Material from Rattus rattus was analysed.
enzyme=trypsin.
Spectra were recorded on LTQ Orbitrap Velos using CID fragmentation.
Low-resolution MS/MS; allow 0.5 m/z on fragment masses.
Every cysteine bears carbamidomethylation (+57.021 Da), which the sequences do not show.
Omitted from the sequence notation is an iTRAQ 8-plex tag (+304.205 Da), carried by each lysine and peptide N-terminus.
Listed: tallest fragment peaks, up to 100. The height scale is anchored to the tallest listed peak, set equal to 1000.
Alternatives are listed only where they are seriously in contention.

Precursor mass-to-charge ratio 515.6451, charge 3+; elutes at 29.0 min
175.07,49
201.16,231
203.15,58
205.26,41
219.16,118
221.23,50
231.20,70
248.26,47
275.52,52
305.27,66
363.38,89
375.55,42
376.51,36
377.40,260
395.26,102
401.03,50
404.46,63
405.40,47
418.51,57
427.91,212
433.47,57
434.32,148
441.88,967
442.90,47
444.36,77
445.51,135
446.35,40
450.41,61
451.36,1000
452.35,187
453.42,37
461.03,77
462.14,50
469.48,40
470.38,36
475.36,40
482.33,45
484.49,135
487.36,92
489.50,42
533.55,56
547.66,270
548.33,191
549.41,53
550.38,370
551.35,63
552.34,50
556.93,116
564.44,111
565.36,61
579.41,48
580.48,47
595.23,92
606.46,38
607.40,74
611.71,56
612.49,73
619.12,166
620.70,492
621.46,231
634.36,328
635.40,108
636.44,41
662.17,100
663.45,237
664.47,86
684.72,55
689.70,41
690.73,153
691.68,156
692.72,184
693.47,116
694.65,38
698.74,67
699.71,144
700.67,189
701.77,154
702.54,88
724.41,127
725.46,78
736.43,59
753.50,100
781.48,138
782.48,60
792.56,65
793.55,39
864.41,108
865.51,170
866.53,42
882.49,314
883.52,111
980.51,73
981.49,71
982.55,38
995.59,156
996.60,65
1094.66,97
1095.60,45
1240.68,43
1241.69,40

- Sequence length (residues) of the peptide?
  7 residues in total.

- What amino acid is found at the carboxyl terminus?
  Lysine, symbol K.

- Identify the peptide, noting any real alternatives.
  RYEEIVK
Assignment confidence: 98%
Not ruled out: none in contention

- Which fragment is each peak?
  451.36 y1
550.38 y2
663.45 y3
792.56 y4
231.20 b1++
753.50 b3
377.40 b3++
882.49 b4
441.88 b4++
995.59 b5
1094.66 b6
434.32 y1-NH3
606.46 b2-H2O
607.40 b2-NH3
736.43 b3-NH3
452.35 y1 isotope
551.35 y2 isotope
664.47 y3 isotope
793.55 y4 isotope
883.52 b4 isotope
996.60 b5 isotope
1095.60 b6 isotope

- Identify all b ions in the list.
  b1, b3, b4, b5 and b6.

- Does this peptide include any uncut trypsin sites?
  1 found, after R1.

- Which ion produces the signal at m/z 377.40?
  m/z 377.40 is b3++: the first 3 residues (RYE), charge 2+.

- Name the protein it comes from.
  Elongation factor 1-alpha 1 (Eef1a1, P62630, Rattus norvegicus), residues 166 to 172 (shared; other genes: 3).